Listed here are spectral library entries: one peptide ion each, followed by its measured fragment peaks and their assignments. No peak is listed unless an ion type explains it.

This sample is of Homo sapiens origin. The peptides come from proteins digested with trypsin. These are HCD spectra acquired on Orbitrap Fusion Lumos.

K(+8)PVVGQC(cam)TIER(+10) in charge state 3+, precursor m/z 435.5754
(133.043 21) = immonium C(cam),
(185.127 100) = y1,
(314.170 83) = y2,
(333.239 38) = b3,
(427.255 83) = y3,
(432.307 42) = b4,
(489.331 33) = b5,
(528.303 90) = y4,
(617.387 41) = b6,
(670.317 57) = y5-H2O,
(688.335 57) = y5
Posterior probability: 99%

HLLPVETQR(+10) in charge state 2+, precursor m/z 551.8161
(110.071 26) = immonium H,
(185.127 16) = y1,
(197.128 8) = PV internal,
(223.155 43) = a2,
(251.150 69) = b2,
(313.186 9) = y2,
(346.224 43) = b3-H2O,
(364.235 16) = b3,
(739.401 100) = y6,
(852.485 94) = y7,
(965.565 27) = y8
Posterior probability: 99%

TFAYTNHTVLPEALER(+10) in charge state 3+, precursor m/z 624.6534
(110.071 6) = immonium H,
(120.081 32) = immonium F,
(136.076 18) = immonium Y,
(185.128 13) = y1,
(221.129 100) = a2,
(249.125 26) = b2,
(320.163 7) = b3,
(362.699 14) = y6^2+,
(498.296 11) = y4,
(579.323 5) = y10-NH3^2+,
(587.833 6) = y10^2+,
(627.337 8) = y5,
(695.378 7) = y12^2+,
(724.394 59) = y6,
(768.400 5) = y13-NH3^2+,
(776.912 9) = y13^2+,
(777.414 11) = y13^2+ isotope,
(803.429 15) = y14-H2O^2+,
(803.921 19) = y14-NH3^2+,
(812.432 42) = y14^2+,
(837.479 21) = y7,
(936.547 20) = y8,
(1035.497 6) = b9,
(1037.597 23) = y9,
(1174.661 5) = y10
Posterior probability: 99%

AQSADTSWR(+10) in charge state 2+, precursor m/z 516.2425
(159.092 12) = immonium W,
(183.076 21) = b2-NH3,
(185.127 13) = y1,
(200.103 23) = b2,
(458.240 9) = y3,
(559.287 17) = y4,
(674.307 10) = y5,
(745.356 13) = y6,
(832.384 100) = y7,
(943.417 14) = y8-NH3
Posterior probability: 99%